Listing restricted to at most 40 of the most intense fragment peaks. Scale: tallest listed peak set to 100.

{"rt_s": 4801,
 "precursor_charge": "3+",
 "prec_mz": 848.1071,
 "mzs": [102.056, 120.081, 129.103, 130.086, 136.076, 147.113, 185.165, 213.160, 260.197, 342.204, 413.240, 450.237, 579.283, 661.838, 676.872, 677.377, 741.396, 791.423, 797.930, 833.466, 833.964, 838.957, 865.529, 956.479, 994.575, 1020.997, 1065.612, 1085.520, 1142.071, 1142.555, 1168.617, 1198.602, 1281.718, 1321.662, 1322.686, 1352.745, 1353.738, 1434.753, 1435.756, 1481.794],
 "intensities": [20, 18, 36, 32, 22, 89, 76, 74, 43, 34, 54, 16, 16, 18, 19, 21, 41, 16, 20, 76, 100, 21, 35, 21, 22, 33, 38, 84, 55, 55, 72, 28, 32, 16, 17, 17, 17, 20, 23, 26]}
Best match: LQTRERDEEQPELSTVEELIK
Match probability: 0.90
PTMs: none | Molecular formula: C107H180N30O41 | Calculated mass: 2541.2922 Da | Order not fixed by the main ion series: L1-D7, Q10-V16
Identified fragments:
y1	147.113
b18++	1085.520
b19++	1142.071
y2	260.197
y1-H2O	129.103
b17++	1020.997
y1-NH3	130.086
b20++	1198.602
b16++	956.479
E immonium	102.056
b7++	450.237
b9++	579.283
Further peaks fit a co-eluting peptide: LVEALCAEHQINLIK, 2+, precursor 847.47. Ions: b2 213.160, b3 342.204, b4 413.240, y7 865.529, y8 994.575, y9 1065.612, y10 1168.617, b12 1321.662, y12 1352.745, b13 1434.753

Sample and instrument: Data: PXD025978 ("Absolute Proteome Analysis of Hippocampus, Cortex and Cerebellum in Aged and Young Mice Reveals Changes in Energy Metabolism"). The sample was obtained from Mus musculus. Proteolytic enzyme: trypsin. Mass spectrometer Q Exactive HF, fragmentation HCD.